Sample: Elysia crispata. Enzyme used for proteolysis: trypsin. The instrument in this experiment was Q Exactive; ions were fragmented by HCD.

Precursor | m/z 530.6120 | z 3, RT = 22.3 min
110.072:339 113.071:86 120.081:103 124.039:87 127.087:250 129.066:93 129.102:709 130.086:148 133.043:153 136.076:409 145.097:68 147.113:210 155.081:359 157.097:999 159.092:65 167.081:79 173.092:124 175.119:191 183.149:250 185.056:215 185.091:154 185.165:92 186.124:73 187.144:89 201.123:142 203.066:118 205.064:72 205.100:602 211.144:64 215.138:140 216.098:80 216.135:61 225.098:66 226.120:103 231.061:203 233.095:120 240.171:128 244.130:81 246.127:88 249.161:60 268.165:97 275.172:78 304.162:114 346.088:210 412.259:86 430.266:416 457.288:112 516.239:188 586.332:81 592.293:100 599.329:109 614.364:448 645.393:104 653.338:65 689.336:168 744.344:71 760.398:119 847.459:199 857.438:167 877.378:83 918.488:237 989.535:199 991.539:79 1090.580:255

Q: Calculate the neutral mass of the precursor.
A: The m/z less the proton mass (1.00728), all multiplied by 3, is 1588.814 Da.

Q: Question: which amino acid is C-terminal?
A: Lysine (K).

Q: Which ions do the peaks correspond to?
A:
- 147.113: y1+ +K
- 430.266: y4+ +PSV
- 645.393: y6+ +SK
- 847.459: y8+ +SD
- 918.488: y9+ +A
- 989.535: y10+ +A
- 1090.580: y11+ +T
- 233.095: b2+ +TM
- 129.102: y1-H2O+
- 130.086: y1-NH3+
- 412.259: y4-H2O+
- 205.100: a2+
- 226.120: int(TAA-H2O)
- 244.130: int(TAA)
- 268.165: int(GPI)

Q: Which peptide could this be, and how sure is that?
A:
* TMGPITAASDSKPSVK, confident, 99%

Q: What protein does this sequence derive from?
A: Uncharacterized protein (RRG08_042633, A0AAE0XQ02), residues 172 to 187.

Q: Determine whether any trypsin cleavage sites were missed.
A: It has none.